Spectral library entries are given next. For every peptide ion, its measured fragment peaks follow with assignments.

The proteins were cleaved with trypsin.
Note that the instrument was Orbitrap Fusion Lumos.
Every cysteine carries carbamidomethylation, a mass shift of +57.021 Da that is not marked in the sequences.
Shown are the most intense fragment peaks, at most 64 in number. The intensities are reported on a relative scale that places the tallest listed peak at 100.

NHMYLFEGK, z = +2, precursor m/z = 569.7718
101.071: 6, 110.071: 7 "imm. H", 129.102: 42 "y1-H2O", 130.086: 12 "y1-NH3", 136.075: 12 "imm. Y", 147.112: 26 "y1", 173.128: 4, 201.122: 4,
204.134: 17 "y2", 226.118: 12, 235.082: 17 "b2-NH3", 244.128: 10, 246.123: 24, 247.107: 39, 252.109: 24 "b2", 260.196: 38,
261.155: 37, 264.134: 49, 274.118: 21, 283.143: 17, 292.128: 16, 311.138: 38, 315.163: 9 "y3-H2O", 332.192: 29,
360.192: 5, 383.148: 10 "b3", 385.206: 8, 387.201: 10, 388.186: 11, 405.213: 9, 406.233: 4, 407.263: 9,
424.221: 5, 445.276: 16, 449.257: 24, 456.238: 5, 474.249: 5, 475.217: 9, 480.240: 7 "y4", 546.214: 4 "b4",
546.324: 25, 593.326: 6 "y5", 641.299: 4 "b5-H2O", 647.371: 35, 658.316: 9, 659.303: 9 "b5", 676.327: 11, 698.380: 8,
716.390: 5, 717.380: 5, 734.402: 100, 756.395: 13 "y6", 771.401: 10, 789.418: 11, 812.387: 7, 847.486: 63,
860.450: 16, 887.426: 17 "y7", 974.500: 5, 975.484: 9, 1010.549: 9, 1024.486: 10 "y8", 1102.592: 9, 1120.599: 90
Certainty: 0.99

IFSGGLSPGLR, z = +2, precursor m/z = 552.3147
120.081: 24 "imm. F", 129.102: 1, 130.086: 1, 147.113: 2, 175.119: 3 "y1", 207.113: 2 "int(FS-CO)", 233.164: 36 "a2", 235.107: 2 "int(FS)",
246.181: 1, 261.159: 12 "b2", 287.172: 1, 315.164: 1 "int(SGGL)", 348.191: 1 "b3", 425.250: 4 "y4-NH3", 442.277: 10 "y4", 512.282: 1 "y5-NH3",
529.308: 13 "y5", 642.391: 5 "y6", 699.417: 8 "y7", 712.398: 1, 756.435: 21 "y8", 825.454: 3 "y9-H2O", 826.444: 1 "y9-NH3", 843.466: 100 "y9",
853.450: 4, 972.524: 6 "y10-H2O", 990.536: 17 "y10", 1085.609: 2
Certainty: 0.99

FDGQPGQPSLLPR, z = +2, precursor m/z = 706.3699
101.071: 4 "imm. Q", 110.071: 3, 112.789: 1, 120.081: 12 "imm. F", 129.102: 4, 147.112: 1, 148.125: 1, 148.135: 3,
169.133: 2, 172.108: 2, 174.158: 1, 174.522: 1, 175.119: 9 "y1", 183.149: 2 "int(LP-CO)", 186.087: 3 "int(GQ)", 192.993: 1,
197.129: 3, 211.144: 4 "int(LP)", 217.097: 2, 235.107: 7 "a2", 248.206: 2, 255.144: 2 "y2-NH3", 259.190: 2, 263.102: 19 "b2",
268.134: 2, 268.165: 14, 272.169: 6 "y2", 283.139: 9 "int(GQP)", 288.119: 2, 301.114: 4 "int(DGQ)", 319.140: 5, 320.124: 5 "b3",
326.170: 9, 337.149: 12, 339.203: 3, 353.253: 4, 381.250: 4, 385.255: 2 "y3", 419.156: 3, 419.242: 9,
430.170: 2 "b4-H2O", 439.255: 5, 448.178: 4 "b4", 581.312: 2, 585.375: 2 "y5", 593.330: 5, 635.378: 2, 647.769: 2,
662.328: 5, 682.423: 37 "y6", 708.835: 2, 792.488: 2, 810.484: 2 "y7", 867.507: 7 "y8", 947.527: 2 "y9-NH3", 964.554: 100 "y9",
1124.551: 2, 1125.570: 3, 1149.627: 3 "y11"
Certainty: 0.99

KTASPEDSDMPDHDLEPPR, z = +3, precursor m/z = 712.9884
104.052: 5 "imm. M", 108.394: 4, 110.071: 14 "imm. H", 129.102: 59, 134.017: 5, 137.127: 5, 144.202: 4, 160.079: 8,
168.434: 5, 173.163: 5, 175.118: 10 "y1", 182.421: 5, 189.097: 6, 212.139: 8 "b2-H2O", 260.125: 8 "int(TAS)", 333.737: 6,
342.131: 10 "int(PED)", 352.197: 15 "y3-NH3", 369.222: 87 "y3", 388.221: 10 "b4", 402.789: 6, 409.230: 9, 432.222: 12 "y7++", 432.724: 13 "y7++ isotope",
444.283: 9, 495.231: 7, 498.264: 8 "y4", 529.260: 9 "y9-H2O++", 544.190: 17 "int(PEDSD)", 603.780: 13 "y10++", 604.274: 8, 611.349: 24 "y5",
704.813: 14 "y12++", 707.307: 9 "parent-NH3+++", 726.377: 34 "y6", 742.413: 8, 762.329: 10 "y13++", 863.433: 27 "y7", 866.875: 11, 876.379: 19,
887.304: 9, 931.397: 11 "b9", 1075.515: 100 "y9", 1206.550: 9 "y10", 1274.525: 9 "b12", 1381.571: 10, 1749.726: 55 "y15", 1836.762: 25 "y16"
Certainty: 0.99